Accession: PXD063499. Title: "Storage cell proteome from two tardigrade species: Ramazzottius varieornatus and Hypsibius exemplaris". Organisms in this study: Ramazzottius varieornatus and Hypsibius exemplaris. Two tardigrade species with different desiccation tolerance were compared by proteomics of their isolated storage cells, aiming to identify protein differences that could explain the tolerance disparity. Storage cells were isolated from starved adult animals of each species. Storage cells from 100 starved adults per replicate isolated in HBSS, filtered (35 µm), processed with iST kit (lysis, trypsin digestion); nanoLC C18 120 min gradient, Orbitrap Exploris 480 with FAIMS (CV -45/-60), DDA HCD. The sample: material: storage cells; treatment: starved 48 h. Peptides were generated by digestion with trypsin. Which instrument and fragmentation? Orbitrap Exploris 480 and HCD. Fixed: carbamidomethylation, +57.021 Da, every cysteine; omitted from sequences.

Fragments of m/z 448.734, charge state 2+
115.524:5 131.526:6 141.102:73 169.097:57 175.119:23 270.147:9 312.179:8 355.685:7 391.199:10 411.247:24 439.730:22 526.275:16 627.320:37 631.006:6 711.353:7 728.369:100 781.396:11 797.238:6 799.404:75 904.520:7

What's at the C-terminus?
Arginine (R)

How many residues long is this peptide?
Number of residues: 8.

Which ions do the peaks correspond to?
a2 141.102
b2 169.097
y1 175.119
b3 270.147
y2 312.179
y6-H2O^2 355.685
y7-H2O^2 391.199
y3 411.247
prec-H2O^2 439.730
y4 526.275
y5 627.320
y6 728.369
y7-H2O 781.396
y7 799.404

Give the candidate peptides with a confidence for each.
PATTDVHR - almost certain

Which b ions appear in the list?
b2 and b3.